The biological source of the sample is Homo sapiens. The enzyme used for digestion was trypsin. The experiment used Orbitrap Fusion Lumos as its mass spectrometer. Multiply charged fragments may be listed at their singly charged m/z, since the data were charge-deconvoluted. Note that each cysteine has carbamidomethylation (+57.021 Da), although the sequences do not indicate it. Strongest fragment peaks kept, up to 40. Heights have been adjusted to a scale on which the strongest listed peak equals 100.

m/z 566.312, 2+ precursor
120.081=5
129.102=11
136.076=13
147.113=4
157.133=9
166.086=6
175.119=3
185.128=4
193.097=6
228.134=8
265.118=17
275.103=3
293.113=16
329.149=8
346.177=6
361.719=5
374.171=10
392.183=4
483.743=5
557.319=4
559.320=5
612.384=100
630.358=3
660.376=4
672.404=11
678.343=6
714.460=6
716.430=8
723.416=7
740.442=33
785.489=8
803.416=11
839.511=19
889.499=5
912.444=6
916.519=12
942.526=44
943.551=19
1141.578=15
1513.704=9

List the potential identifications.
EYVQPVQLR (99%)

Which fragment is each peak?
175.119 (y1+), 612.384 (y5+), 740.442 (y6+), 839.511 (y7+), 293.113 (b2+), 392.183 (b3+), 723.416 (y6-NH3+), 275.103 (b2-H2O+), 374.171 (b3-H2O+), 265.118 (a2+), 228.134 (internal VQ), 136.076 (Imm-Y)